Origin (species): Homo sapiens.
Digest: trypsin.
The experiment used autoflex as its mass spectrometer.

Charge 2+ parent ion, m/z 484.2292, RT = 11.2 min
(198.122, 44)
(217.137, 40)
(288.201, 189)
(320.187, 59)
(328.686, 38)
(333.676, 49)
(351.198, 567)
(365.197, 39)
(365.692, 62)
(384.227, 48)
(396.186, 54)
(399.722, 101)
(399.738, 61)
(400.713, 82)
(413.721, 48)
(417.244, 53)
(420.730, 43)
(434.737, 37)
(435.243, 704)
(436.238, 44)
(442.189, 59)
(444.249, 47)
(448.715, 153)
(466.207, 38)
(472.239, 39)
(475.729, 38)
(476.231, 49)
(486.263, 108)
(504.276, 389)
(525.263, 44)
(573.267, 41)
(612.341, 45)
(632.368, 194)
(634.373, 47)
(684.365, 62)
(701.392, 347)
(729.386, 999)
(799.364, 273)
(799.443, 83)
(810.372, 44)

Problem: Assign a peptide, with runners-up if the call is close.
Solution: APS[Phospho]KSELR (99%)

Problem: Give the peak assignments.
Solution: y2 = 288.20; y6-H3PO4(2+) = 351.20; y7-H3PO4(2+) = 399.72; y3 = 417.24; precursor-H3PO4(2+) = 435.24; y7(2+) = 448.72; y4-H2O = 486.26; y4 = 504.28; y5 = 632.37; y6-H3PO4 = 701.39; y6 = 799.36

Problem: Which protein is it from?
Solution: E3 ubiquitin-protein ligase UBR4 (UBR4, Q5T4S7), residues 4086 to 4093.

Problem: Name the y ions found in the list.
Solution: y2, y3, y4, y5, y6 and y7.